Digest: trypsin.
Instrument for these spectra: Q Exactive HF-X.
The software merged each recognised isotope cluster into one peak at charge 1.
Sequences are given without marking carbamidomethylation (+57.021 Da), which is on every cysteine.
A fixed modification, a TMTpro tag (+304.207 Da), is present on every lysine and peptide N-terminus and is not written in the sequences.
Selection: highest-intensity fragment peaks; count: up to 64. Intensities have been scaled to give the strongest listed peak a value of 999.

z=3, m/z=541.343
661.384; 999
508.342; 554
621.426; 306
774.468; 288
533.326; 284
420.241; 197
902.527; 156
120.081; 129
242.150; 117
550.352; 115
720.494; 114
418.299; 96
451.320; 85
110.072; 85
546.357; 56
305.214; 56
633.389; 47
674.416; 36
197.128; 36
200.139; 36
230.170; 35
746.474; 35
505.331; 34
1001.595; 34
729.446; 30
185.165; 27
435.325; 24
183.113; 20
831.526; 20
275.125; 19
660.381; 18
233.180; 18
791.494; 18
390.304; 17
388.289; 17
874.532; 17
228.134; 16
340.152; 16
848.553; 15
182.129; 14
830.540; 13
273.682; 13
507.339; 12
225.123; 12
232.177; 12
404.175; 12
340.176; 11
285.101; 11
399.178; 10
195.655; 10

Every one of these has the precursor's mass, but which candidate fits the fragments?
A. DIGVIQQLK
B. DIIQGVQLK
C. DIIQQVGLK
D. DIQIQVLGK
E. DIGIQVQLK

D. Compare the matched b and y ions: 3 for A, 5 for B, 9 for C, 11 for D and 3 for E.

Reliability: high, 99%
Annotated peaks:
200.14	internal-QV-CO
228.13	internal-QV
242.15	internal-IQ
305.21	tag ion
420.24	b1
451.32	y1
505.33	a2
508.34	y2
533.33	b2
621.43	y3
633.39	a3
661.38	b3
720.49	y4
746.47	a4
774.47	b4
831.53	y5-NH3
848.55	y5
874.53	a5
902.53	b5
1001.60	b6